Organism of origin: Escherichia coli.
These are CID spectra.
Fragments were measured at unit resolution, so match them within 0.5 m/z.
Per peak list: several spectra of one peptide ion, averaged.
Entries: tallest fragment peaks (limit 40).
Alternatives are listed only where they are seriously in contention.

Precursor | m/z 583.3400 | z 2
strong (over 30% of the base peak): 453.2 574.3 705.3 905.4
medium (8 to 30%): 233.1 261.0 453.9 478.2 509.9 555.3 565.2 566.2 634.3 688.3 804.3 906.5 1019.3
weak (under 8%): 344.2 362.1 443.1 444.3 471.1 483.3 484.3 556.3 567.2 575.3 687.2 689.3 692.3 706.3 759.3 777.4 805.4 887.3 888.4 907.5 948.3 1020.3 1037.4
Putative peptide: FITVARPYAK [near certain]
Molecular formula: C56H88N14O13
Explained intensity: 76%
Cleavages seen: 7 of 9
Protein: ATP synthase subunit delta (atpH, P0ABA4)
Order not shown by the fragments: P7-Y8, A9-K10
Peak identities: 905.4 [y8] | 453.2 [y8^2] | 574.3 [precursor-H2O^2] | 705.3 [y6] | 233.1 [a2] | 688.3 [b6] | 804.3 [y7] | 906.5 [y8+i] | 478.2 [y4] | 634.3 [y5] | 261.0 [b2] | 509.9 [y9^2] | 948.3 [b8] | 362.1 [b3] | 706.3 [y6+i] | 344.2 [b3-H2O] | 443.1 [b4-H2O] | 805.4 [y7+i] | 687.2 [y6-H2O] | 689.3 [b6+i]